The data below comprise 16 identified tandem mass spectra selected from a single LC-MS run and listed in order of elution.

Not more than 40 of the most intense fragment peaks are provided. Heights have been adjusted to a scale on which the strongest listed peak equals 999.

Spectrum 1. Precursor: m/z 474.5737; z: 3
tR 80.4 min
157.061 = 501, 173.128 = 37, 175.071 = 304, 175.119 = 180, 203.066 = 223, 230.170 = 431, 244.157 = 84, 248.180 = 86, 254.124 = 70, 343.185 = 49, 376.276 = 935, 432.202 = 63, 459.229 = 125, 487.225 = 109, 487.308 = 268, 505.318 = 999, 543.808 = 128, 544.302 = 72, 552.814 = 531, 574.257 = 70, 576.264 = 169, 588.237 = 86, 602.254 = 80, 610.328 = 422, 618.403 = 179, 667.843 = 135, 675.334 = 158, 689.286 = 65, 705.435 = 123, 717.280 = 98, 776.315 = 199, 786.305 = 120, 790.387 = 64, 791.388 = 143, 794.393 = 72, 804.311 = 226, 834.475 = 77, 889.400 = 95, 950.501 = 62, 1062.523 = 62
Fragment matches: y(1) at 376.276; y(2) at 505.318; y(3) at 618.403; y(4) at 705.435; y(5) at 834.475; y(7)^2 at 552.814; y(8)^2 at 610.328; y(9)^2 at 667.843; b(2) at 203.066; b(5) at 588.237; b(6) at 717.280; b(7) at 804.311; y(2)-H2O at 487.308; y(2)-H2O^2 at 244.157; y(7)-H2O^2 at 543.808; y(7)-NH3^2 at 544.302; b(7)-H2O at 786.305; a(2) at 175.071; a(6) at 689.286; a(7) at 776.315; int(NRES) at 487.225; tag ion at 230.170
Potential peptides:
1) SDDNRESLEK(tmt) (99%)
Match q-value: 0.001; Protein's organism: Homo sapiens; Precursor neutral mass: 1420.699 Da; Residues whose order the peaks leave open: N4-R5

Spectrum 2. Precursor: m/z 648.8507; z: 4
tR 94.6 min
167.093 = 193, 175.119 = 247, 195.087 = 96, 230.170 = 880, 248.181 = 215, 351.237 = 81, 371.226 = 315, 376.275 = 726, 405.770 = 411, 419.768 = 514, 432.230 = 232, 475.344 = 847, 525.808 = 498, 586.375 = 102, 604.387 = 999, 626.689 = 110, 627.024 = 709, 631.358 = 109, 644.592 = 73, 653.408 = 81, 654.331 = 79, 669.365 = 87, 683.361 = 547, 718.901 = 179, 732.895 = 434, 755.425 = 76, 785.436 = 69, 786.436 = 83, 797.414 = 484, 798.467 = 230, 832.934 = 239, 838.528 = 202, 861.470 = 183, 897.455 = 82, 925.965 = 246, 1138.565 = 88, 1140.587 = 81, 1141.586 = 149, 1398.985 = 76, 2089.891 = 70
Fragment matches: y(1) at 376.275; y(2) at 475.344; y(3) at 604.387; y(4)^2 at 371.226; y(5) at 798.467; b(2)^2 at 351.237; b(3) at 838.528; b(3)^2 at 419.768; b(5)^2 at 525.808; b(7)^3 at 432.230; b(8)^2 at 683.361; b(9)^2 at 732.895; b(10)^2 at 797.414; b(11)^2 at 832.934; b(12)^2 at 897.455; b(13)^2 at 925.965; y(3)-H2O at 586.375; int(GH-CO) at 167.093; int(GH) at 195.087; tag ion at 230.170
Potential peptides:
1) (tmt)-NK(tmt)HPDEDAVEAEGHEVK(tmt) isolated at M+1 (99%)
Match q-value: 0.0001; Protein's organism: Homo sapiens; Precursor neutral mass: 2591.374 Da (M+1 peak); Residues whose order the peaks leave open: N1-K2, P4-D5, E6-D7

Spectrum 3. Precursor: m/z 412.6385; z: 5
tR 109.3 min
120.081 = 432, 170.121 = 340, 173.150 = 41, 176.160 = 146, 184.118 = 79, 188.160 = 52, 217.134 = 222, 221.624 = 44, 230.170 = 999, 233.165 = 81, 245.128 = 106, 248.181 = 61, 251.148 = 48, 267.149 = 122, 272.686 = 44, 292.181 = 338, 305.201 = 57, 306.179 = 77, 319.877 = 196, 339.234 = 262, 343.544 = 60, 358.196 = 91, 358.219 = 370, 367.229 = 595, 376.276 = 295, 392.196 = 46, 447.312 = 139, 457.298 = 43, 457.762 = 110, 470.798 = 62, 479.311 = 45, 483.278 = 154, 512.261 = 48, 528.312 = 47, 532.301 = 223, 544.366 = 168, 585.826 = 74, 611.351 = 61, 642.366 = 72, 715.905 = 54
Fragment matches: y(1) at 376.276; y(2) at 447.312; y(3) at 544.366; y(3)^2 at 272.686; y(6)^2 at 479.311; y(6)^3 at 319.877; y(7)^3 at 358.219; y(10)^3 at 483.278; y(11)^3 at 532.301; b(1) at 367.229; b(1)^2 at 184.118; b(3) at 611.351; b(3)^2 at 306.179; y(6)-NH3^2 at 470.798; y(7)-NH3^2 at 528.312; y(8)-NH3^2 at 585.826; y(9)-NH3^2 at 642.366; y(10)-NH3^2 at 715.905; a(1) at 339.234; int(PF-CO) at 217.134; int(PF) at 245.128; int(PFF) at 392.196; imm. F at 120.081; tag ion at 230.170
Potential peptides:
1) (tmt)-HPFFLDDRRTPAK(tmt) isolated at M+1 (99%)
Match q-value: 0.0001; Protein's organism: Homo sapiens; Precursor neutral mass: 2058.156 Da (M+1 peak); Residues whose order the peaks leave open: F4-D6, R8-T10

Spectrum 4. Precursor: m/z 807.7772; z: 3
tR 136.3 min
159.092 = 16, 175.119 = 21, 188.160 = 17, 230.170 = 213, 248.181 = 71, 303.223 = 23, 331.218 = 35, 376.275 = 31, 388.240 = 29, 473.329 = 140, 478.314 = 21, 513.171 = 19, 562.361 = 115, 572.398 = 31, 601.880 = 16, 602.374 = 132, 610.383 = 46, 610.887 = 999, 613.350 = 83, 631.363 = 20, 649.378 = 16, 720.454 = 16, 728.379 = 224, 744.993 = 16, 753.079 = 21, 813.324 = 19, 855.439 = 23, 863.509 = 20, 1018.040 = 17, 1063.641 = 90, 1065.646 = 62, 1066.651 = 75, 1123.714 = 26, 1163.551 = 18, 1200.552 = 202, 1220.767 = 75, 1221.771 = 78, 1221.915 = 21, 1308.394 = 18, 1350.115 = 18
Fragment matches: y(1) at 376.275; y(2) at 473.329; y(3) at 572.398; y(6)^2 at 478.314; y(8) at 1123.714; y(8)^2 at 562.361; y(9) at 1220.767; y(9)^2 at 610.887; b(1) at 331.218; b(2) at 388.240; b(4) at 613.350; b(5) at 728.379; b(9) at 1200.552; y(9)-NH3^2 at 602.374; a(1) at 303.223; int(PPALNR) at 649.378; imm. W at 159.092; tag ion at 230.170; y(9) isotope at 1221.771
Potential peptides:
1) (tmt)-TGPQN(deam)GWNDPPALNRVPK(tmt) isolated at M+1 (90%)
Protein's organism: Homo sapiens; Precursor neutral mass: 2420.310 Da (M+1 peak); Residues whose order the peaks leave open: P3-Q4, G6-D9, P11-A12, L13-R15

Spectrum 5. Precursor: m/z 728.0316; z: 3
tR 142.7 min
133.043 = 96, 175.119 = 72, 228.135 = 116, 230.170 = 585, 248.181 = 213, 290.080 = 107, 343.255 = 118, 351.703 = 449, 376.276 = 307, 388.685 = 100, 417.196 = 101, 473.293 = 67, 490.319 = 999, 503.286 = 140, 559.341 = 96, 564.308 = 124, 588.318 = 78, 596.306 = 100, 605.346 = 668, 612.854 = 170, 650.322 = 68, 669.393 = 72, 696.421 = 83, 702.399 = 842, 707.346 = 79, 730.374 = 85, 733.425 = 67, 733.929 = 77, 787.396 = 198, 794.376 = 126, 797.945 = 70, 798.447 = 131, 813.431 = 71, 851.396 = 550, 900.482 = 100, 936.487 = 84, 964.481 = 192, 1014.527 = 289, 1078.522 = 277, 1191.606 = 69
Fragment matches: y(1) at 376.276; y(2) at 490.319; y(3) at 605.346; y(4) at 702.399; y(4)^2 at 351.703; b(1) at 343.255; b(2) at 503.286; b(3) at 650.322; b(4) at 707.346; b(5) at 794.376; b(6) at 851.396; b(7) at 964.481; b(8) at 1078.522; b(9) at 1191.606; y(2)-NH3 at 473.293; y(3)-NH3 at 588.318; y(5)-H2O at 813.431; b(5)-CH4SO at 730.374; b(6)-CH4SO at 787.396; b(7)-CH4SO at 900.482; b(8)-CH4SO at 1014.527; a(7) at 936.487; int(LN) at 228.135; int(C(cam)E) at 290.080; imm. C(cam) at 133.043; tag ion at 230.170
Potential peptides:
1) (tmt)-LC(cam)M(ox)GSGLNLC(cam)EPN(deam)NK(tmt) (99%)
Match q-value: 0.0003; Protein's organism: Homo sapiens; Precursor neutral mass: 2181.073 Da; Residues whose order the peaks leave open: C10-E11

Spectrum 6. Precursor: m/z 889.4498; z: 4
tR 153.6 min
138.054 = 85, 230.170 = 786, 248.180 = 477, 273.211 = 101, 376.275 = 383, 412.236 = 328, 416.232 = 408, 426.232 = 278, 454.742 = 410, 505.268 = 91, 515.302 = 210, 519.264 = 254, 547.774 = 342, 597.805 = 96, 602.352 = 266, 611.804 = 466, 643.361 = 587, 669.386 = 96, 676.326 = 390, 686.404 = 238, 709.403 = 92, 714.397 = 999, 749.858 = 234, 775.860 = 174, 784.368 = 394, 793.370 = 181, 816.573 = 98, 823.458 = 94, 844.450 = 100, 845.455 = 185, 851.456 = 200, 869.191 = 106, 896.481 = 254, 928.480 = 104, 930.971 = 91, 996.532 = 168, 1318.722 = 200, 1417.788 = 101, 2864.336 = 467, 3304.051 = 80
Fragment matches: y(1) at 376.275; y(11)^2 at 928.480; b(2) at 416.232; b(3) at 515.302; b(4) at 643.361; b(5) at 714.397; b(6) at 851.456; b(6)^2 at 426.232; b(7)^2 at 454.742; b(8)^2 at 519.264; b(9)^2 at 547.774; b(10)^2 at 611.804; b(11)^2 at 676.326; b(12)^2 at 749.858; b(13)^2 at 793.370; y(3)-CH4SO at 816.573; y(7)-CH4SO at 1318.722; y(8)-CH4SO at 1417.788; y(11)-CH4SO^2 at 896.481; b(13)-H2O^2 at 784.368; a(1) at 273.211; a(5) at 686.404; a(6) at 823.458; tag ion at 230.170
Potential peptides:
1) (tmt)-ADVQAHGEGQEFSITC(cam)LVDEEEM(ox)K(tmt)K(tmt) isolated at M+1 (99%)
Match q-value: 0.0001; Protein's organism: Homo sapiens; Precursor neutral mass: 3553.770 Da (M+1 peak); Residues whose order the peaks leave open: A1-D2, T15-K24

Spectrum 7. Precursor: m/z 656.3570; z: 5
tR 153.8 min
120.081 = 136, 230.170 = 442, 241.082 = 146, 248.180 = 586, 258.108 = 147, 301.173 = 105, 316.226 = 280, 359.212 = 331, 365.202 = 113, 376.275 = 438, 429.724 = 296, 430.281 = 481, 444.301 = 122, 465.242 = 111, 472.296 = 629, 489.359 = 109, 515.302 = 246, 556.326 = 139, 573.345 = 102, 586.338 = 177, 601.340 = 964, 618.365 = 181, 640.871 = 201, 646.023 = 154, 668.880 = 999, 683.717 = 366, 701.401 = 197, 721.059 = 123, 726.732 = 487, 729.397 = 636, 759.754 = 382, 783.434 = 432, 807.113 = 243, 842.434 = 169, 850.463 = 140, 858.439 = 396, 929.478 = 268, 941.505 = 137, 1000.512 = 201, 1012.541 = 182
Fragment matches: y(1) at 376.275; y(3)^2 at 316.226; y(5)^2 at 430.281; y(7)^2 at 556.326; y(9)^2 at 668.880; y(14)^3 at 646.023; y(15)^3 at 683.717; y(16)^3 at 726.732; y(17)^3 at 759.754; y(18)^3 at 783.434; y(19)^3 at 807.113; b(1) at 359.212; b(2) at 472.296; b(3) at 601.340; b(4) at 729.397; b(5) at 858.439; b(6) at 929.478; b(7) at 1000.512; a(2) at 444.301; a(3) at 573.345; a(4) at 701.401; int(EQ) at 258.108; tag ion at 230.170
Potential peptides:
1) (tmt)-EIEQEAAVELSQLRDPQHDLDRVK(tmt) isolated at M+1 (98%)
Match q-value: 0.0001; Protein's organism: Homo sapiens; Precursor neutral mass: 3276.749 Da (M+1 peak); Residues whose order the peaks leave open: S11-D15, P16-Q17, H18-D19, L20-D21, R22-V23

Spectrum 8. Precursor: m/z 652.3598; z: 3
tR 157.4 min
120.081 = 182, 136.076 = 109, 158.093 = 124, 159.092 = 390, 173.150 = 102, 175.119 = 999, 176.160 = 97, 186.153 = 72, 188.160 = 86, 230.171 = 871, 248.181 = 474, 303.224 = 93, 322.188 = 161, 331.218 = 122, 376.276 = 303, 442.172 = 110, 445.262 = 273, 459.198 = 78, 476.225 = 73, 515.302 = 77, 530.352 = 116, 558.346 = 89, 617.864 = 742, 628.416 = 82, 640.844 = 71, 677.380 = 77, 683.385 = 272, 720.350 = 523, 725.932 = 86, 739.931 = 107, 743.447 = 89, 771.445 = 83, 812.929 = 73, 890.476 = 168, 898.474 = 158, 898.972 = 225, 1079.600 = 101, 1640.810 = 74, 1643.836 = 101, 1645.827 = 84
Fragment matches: y(1) at 175.119; y(3) at 476.225; y(5) at 720.350; b(1) at 331.218; b(2) at 445.262; b(3) at 558.346; b(7)^2 at 617.864; b(8)^2 at 683.385; b(9)^2 at 739.931; b(11)^2 at 890.476; y(1)-NH3 at 158.093; y(3)-NH3 at 459.198; a(1) at 303.224; a(3) at 530.352; int(GK(tmt)FD) at 677.380; imm. F at 120.081; imm. W at 159.092; tag ion at 230.171
Potential peptides:
1) (tmt)-TNIGK(tmt)FDMIWDR isolated at M+1 (99%)
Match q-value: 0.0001; Protein's organism: Homo sapiens; Precursor neutral mass: 1954.058 Da (M+1 peak); Residues whose order the peaks leave open: G4-D7, W10-D11

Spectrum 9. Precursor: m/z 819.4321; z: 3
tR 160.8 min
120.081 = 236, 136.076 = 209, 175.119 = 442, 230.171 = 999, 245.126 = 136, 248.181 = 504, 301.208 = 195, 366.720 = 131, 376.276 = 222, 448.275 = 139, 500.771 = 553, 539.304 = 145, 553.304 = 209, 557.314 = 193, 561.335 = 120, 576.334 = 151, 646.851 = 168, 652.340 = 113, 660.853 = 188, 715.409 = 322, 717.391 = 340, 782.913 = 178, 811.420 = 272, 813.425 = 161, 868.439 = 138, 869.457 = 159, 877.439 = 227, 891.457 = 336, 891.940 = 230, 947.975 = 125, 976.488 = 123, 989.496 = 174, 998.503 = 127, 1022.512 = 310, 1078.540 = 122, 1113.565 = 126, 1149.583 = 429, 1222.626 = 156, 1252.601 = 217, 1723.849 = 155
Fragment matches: y(1) at 175.119; y(5) at 561.335; y(9) at 1022.512; y(11) at 1222.626; y(15) at 1723.849; b(1) at 301.208; b(2) at 448.275; b(3) at 576.334; b(4)^2 at 366.720; b(7)^2 at 553.304; b(9)^2 at 660.853; b(10)^2 at 717.391; b(11)^2 at 782.913; b(12)^2 at 811.420; b(14)^2 at 947.975; b(15)^2 at 998.503; y(2)-NH3 at 245.126; b(4)-NH3 at 715.409; b(9)-NH3^2 at 652.340; b(15)-H2O^2 at 989.496; precursor-NH3^3 at 813.425; imm. F at 120.081; tag ion at 230.171
Potential peptides:
1) (tmt)-AFQRPFEQSLMGC(cam)LTVVSR isolated at M+1 (99%)
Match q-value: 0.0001; Protein's organism: Homo sapiens; Precursor neutral mass: 2455.274 Da (M+1 peak); Residues whose order the peaks leave open: P5-E7, C13-L14, V16-S18

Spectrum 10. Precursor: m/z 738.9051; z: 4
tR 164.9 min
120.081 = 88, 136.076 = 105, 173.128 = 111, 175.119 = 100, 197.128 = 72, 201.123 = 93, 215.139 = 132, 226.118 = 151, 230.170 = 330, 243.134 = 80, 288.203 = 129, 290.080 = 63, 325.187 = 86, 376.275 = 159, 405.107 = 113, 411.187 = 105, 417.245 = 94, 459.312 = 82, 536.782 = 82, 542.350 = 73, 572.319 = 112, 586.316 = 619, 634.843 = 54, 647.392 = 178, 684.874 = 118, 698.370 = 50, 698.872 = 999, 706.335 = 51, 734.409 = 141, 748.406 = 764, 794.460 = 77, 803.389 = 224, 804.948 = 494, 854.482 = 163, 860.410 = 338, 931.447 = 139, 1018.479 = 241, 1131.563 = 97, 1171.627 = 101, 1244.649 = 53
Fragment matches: y(1) at 175.119; y(2) at 288.203; y(3) at 417.245; y(6) at 706.335; y(7) at 803.389; y(8) at 860.410; y(9) at 931.447; y(10) at 1018.479; y(11) at 1131.563; y(12) at 1244.649; b(9)^2 at 536.782; b(10) at 1171.627; b(10)^2 at 586.316; b(11)^2 at 634.843; b(12)^2 at 698.872; b(13)^2 at 748.406; b(14)^2 at 804.948; b(15)^2 at 854.482; int(IS-CO) at 173.128; int(VP) at 197.128; int(IS) at 201.123; int(EI-CO) at 215.139; int(PQ) at 226.118; int(EI) at 243.134; int(VPQ) at 325.187; tag ion at 230.170
Potential peptides:
1) (tmt)-AGGSRVEEGVPQVLVLISAGPSSDEIR isolated at M+1 (99%)
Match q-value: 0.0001; Protein's organism: Homo sapiens; Precursor neutral mass: 2951.591 Da (M+1 peak); Residues whose order the peaks leave open: A1-G9, S22-D24

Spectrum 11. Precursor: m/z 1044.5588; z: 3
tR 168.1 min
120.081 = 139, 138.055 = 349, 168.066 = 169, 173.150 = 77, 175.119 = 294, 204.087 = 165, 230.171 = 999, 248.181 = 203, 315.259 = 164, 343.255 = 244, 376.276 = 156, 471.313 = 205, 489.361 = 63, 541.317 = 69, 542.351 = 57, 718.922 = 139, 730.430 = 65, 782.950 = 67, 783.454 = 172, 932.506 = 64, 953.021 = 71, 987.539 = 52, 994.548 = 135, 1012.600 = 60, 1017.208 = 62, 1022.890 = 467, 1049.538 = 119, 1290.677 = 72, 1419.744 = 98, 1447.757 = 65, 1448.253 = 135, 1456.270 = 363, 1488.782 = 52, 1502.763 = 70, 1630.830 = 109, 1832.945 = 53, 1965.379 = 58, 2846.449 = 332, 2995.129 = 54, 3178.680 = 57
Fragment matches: y(1) at 175.119; y(9) at 1049.538; y(11) at 1290.677; b(1) at 343.255; b(2) at 471.313; b(3) at 542.351; b(5) at 730.430; b(7) at 932.506; b(9)^2 at 718.922; b(10)^2 at 782.950; y(13)-CH4SO at 1502.763; y(14)-CH4SO at 1630.830; a(1) at 315.259; precursor-CH4SO^3 at 1022.890; imm. F at 120.081; tag ion at 230.171; b(10)^2 isotope at 783.454
Potential peptides:
1) (tmt)-IQASTMAFK(tmt)QM(ox)EQISQFLQAAER isolated at M+1 (90%)
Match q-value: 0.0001; Protein's organism: Homo sapiens; Precursor neutral mass: 3130.655 Da (M+1 peak); Residues whose order the peaks leave open: S4-T5, M6-A7, F8-K9, M11-E12, Q13-I14, S15-E22

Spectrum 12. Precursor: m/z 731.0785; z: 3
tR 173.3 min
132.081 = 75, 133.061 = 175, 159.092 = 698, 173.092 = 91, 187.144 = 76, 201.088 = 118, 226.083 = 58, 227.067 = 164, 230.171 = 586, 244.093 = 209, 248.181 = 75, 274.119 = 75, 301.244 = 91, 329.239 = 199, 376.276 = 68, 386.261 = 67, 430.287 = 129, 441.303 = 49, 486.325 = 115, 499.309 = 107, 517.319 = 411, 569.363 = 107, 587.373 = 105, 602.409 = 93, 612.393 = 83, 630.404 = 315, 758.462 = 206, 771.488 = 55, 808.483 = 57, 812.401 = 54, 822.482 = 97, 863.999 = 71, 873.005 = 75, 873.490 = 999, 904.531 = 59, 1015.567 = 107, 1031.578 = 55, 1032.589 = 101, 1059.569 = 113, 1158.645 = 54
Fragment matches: y(1) at 133.061; y(6) at 904.531; y(7) at 1032.589; b(1) at 329.239; b(2) at 430.287; b(3) at 517.319; b(4) at 630.404; b(5) at 758.462; b(6) at 873.490; b(7) at 1059.569; b(8) at 1158.645; b(10)^2 at 822.482; b(11)^2 at 873.005; y(2)-H2O at 244.093; y(7)-NH3 at 1015.567; b(3)-H2O at 499.309; b(4)-H2O at 612.393; b(11)-H2O^2 at 863.999; a(1) at 301.244; a(4) at 602.409; a(7) at 1031.578; int(AE-CO) at 173.092; int(AE) at 201.088; int(QK(tmt)) at 486.325; int(QK(tmt)T-H2O) at 569.363; int(QK(tmt)T) at 587.373; imm. W at 159.092; tag ion at 230.171
Potential peptides:
1) (tmt)-VTSIQDWVQK(tmt)TIAEN isolated at M+1 (99%)
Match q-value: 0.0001; Protein's organism: Homo sapiens; Precursor neutral mass: 2190.214 Da (M+1 peak); Residues whose order the peaks leave open: I12-E14

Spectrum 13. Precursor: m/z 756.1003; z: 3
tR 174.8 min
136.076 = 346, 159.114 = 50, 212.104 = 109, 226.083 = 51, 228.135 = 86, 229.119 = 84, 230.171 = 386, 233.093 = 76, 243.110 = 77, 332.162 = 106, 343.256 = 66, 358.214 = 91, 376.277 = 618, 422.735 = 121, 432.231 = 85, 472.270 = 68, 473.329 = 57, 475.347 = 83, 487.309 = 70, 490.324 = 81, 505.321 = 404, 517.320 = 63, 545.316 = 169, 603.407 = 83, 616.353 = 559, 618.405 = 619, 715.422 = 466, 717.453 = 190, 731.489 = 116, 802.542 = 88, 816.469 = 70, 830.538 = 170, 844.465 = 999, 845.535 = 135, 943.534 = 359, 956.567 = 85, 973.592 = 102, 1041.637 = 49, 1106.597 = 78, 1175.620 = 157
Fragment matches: y(1) at 376.277; y(2) at 505.321; y(3) at 618.405; y(4) at 731.489; y(5) at 845.535; y(6) at 973.592; b(2) at 432.231; b(3) at 545.316; b(4) at 616.353; b(5) at 715.422; b(6) at 844.465; b(7) at 943.534; b(8) at 1106.597; y(2)-H2O at 487.309; y(6)-NH3 at 956.567; y(12)-H2O^2 at 816.469; b(9)-H2O at 1175.620; a(3) at 517.320; int(VQ) at 228.135; int(VE) at 229.119; int(QN) at 243.110; imm. Y at 136.076; tag ion at 230.171
Potential peptides:
1) (tmt)-DSIAVEVYSVQNILEK(tmt) isolated at M+1 (99%)
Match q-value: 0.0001; Protein's organism: Homo sapiens; Precursor neutral mass: 2265.279 Da (M+1 peak); Residues whose order the peaks leave open: D1-S2, S9-V10

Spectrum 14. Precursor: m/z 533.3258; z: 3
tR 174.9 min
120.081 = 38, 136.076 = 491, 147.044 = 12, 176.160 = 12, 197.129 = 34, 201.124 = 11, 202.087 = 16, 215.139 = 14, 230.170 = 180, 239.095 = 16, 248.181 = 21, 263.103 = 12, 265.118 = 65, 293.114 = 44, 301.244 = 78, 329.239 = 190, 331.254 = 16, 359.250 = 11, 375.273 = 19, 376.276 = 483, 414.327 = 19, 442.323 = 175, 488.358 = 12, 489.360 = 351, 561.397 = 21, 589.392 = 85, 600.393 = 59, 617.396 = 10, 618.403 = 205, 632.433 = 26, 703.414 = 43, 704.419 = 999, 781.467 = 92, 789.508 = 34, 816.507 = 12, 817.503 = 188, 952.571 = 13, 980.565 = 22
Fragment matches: y(1) at 376.276; y(2) at 489.360; y(3) at 618.403; y(4) at 781.467; b(1) at 329.239; b(2) at 442.323; b(3) at 589.392; b(4) at 704.419; b(5) at 817.503; b(6) at 980.565; y(1)-NH3 at 359.250; y(3)-H2O at 600.393; a(1) at 301.244; a(2) at 414.327; a(3) at 561.397; a(5) at 789.508; a(6) at 952.571; int(FD) at 263.103; int(YE-CO) at 265.118; int(YE) at 293.114; imm. F at 120.081; imm. Y at 136.076; tag ion at 230.170
Potential peptides:
1) (tmt)-VLFDIYEIK(tmt) (99%)
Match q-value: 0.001; Protein's organism: Homo sapiens; Precursor neutral mass: 1596.956 Da; Residues whose order the peaks leave open: none

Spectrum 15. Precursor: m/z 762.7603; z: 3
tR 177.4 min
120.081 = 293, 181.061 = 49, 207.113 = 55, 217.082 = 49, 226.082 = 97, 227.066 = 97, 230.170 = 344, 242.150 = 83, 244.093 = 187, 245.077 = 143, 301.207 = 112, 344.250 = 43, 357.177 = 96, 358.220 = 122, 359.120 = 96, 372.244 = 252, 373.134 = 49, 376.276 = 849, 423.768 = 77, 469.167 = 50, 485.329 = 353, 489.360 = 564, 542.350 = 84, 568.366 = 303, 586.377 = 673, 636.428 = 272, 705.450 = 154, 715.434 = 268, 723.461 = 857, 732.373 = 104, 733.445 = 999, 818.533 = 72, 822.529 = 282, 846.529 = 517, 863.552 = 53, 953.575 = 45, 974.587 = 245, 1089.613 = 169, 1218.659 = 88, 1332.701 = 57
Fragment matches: y(1) at 376.276; y(2) at 489.360; y(3) at 636.428; y(4) at 723.461; y(5) at 822.529; y(6) at 953.575; b(1) at 301.207; b(2) at 372.244; b(3) at 485.329; b(4) at 586.377; b(5) at 733.445; b(6) at 846.529; b(7) at 974.587; b(8) at 1089.613; b(9) at 1218.659; b(10) at 1332.701; y(4)-H2O at 705.450; b(4)-H2O at 568.366; b(5)-H2O at 715.434; a(2) at 344.250; a(6) at 818.533; int(DE-CO) at 217.082; int(DE-H2O) at 227.066; int(LQ) at 242.150; int(QD) at 244.093; int(DE) at 245.077; int(LQD) at 357.177; int(DEN) at 359.120; int(QDE) at 373.134; imm. F at 120.081; tag ion at 230.170
Potential peptides:
1) (tmt)-AALTFLQDENMVSFIK(tmt) isolated at M+1 (99%)
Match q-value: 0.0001; Precursor neutral mass: 2285.259 Da (M+1 peak); Residues whose order the peaks leave open: none

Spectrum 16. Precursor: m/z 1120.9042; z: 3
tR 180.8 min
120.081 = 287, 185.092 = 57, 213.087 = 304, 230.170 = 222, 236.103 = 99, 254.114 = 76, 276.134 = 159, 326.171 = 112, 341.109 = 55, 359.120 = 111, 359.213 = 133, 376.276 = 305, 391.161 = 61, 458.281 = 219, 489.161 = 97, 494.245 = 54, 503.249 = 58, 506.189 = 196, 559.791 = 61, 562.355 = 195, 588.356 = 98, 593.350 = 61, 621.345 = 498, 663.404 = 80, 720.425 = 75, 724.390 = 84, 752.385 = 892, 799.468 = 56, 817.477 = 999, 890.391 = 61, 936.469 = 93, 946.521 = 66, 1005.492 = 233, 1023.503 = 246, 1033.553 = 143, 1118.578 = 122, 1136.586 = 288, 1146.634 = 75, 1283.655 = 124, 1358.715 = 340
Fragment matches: y(1) at 376.276; y(2) at 562.355; y(3) at 663.404; y(4) at 720.425; y(5) at 817.477; y(6) at 946.521; y(7) at 1033.553; y(8) at 1146.634; y(10) at 1358.715; b(1) at 359.213; b(2) at 458.281; b(3) at 621.345; b(4) at 752.385; b(6) at 936.469; b(7) at 1023.503; b(8) at 1136.586; b(9) at 1283.655; y(5)-H2O at 799.468; b(7)-H2O at 1005.492; b(8)-H2O at 1118.578; a(3) at 593.350; a(4) at 724.390; int(PS) at 185.092; int(PD) at 213.087; int(FQ) at 276.134; int(IPD) at 326.171; int(QDD) at 359.120; int(FQD) at 391.161; int(FQDD) at 506.189; imm. F at 120.081; tag ion at 230.170
Potential peptides:
1) (tmt)-EVYMPSSIFQDDFVIPDISEPGTWK(tmt) isolated at M+2 (98%)
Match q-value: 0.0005; Precursor neutral mass: 3359.691 Da (M+2 peak); Residues whose order the peaks leave open: P5-S6, Q10-I15, P16-D17

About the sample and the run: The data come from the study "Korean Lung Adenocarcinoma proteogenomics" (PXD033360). The analysed material came from Homo sapiens. Proteogenomic study of lung adenocarcinoma in never-smokers lacking EGFR and ALK alterations, integrating genome, transcriptome and TMT-based proteome and phosphoproteome of tumors and adjacent normal tissue. Tumors were classified into proliferation, immune, angiogenesis and metabolism subgroups with distinct outcomes. Each run is one high-pH fraction of a TMT 10-plex set mixing several patients' samples. The sample: material: lung tissue; clinical group: never-smoker lung adenocarcinoma without EGFR or ALK alteration; extract: tryptic peptides, high-pH reversed-phase fraction, global proteome; fraction: 18. Digested with trypsin. Instrument: Q Exactive (fragmentation by HCD).